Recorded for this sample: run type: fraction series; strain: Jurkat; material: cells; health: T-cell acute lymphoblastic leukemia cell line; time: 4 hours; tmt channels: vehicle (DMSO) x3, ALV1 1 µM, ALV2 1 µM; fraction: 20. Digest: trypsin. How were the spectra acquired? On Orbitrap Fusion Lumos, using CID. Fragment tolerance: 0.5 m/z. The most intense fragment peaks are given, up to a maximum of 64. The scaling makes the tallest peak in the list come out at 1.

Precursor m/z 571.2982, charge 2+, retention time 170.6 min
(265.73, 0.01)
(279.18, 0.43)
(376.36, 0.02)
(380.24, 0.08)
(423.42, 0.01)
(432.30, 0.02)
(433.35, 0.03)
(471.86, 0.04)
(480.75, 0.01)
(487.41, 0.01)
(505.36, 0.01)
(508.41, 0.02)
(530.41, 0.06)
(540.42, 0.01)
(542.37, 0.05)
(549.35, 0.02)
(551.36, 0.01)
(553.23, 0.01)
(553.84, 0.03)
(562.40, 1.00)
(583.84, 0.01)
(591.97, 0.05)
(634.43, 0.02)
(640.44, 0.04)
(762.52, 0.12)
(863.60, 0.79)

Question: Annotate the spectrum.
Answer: y(2) = 279.18, y(3) = 380.24, b(2) = 487.41, b(3) = 634.43, b(4) = 762.52, b(5) = 863.60, p-H2O++ = 562.40

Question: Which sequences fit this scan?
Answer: [TMT6plex]-AWFQTPY
Conf.: 95%
Lower-ranked matches: none close

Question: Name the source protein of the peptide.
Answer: Testis-specific chromodomain protein Y 1 (CDY1, Q9Y6F8), residues 411 to 417 (not unique: other genes encoding it, 3).

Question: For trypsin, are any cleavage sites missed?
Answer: None were missed.